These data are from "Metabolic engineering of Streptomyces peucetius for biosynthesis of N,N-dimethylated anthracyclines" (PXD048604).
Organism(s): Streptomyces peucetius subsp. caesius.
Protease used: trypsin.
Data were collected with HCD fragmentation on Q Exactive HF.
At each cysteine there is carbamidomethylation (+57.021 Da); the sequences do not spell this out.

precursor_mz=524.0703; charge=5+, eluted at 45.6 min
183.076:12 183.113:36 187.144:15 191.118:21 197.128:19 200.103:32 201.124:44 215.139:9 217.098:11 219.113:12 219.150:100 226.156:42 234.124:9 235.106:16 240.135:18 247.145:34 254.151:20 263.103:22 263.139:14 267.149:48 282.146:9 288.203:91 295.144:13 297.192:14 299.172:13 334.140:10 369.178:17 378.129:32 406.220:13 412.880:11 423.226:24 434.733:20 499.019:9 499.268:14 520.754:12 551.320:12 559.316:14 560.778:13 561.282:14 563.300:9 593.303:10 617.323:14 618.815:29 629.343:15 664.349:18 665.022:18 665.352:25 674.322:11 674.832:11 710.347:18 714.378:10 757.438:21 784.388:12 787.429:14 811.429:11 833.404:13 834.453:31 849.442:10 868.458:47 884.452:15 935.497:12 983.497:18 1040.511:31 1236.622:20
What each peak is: y3 +FEK (423.23) | y4 +K (551.32) | y5 +Y (714.38) | y6 +P (811.43) | y6^2 (406.22) | y7 +G (868.46) | y7^2 (434.73) | y8 +N(+0.98) (983.50) | y9 +G (1040.51) | y9^2 (520.75) | y11 +PV (1236.62) | y11^2 (618.82) | y11^3 (412.88) | y16^2 (884.45) | y18^3 +PK (665.02) | b2 +VF (247.15) | y10-18^2 (561.28) | a2 (219.15) | int. PVG (254.15) | int. PKA (297.19) | int. PVGN(+0.98) (369.18) | int. FDD (378.13) | int. PKAFGQ (629.34) | y18^3 13C (665.35)
Suggested sequence: VFFDDPKAFGQKPVGN(+0.98)GPYKFEK
Match confidence: 99%
Alternatives: none
Chemical formula: C125H178N28O34
Monoisotopic mass: 2615.3060 Da
Precursor mass error: +3.5 ppm
Cleavages seen: 11 of 22
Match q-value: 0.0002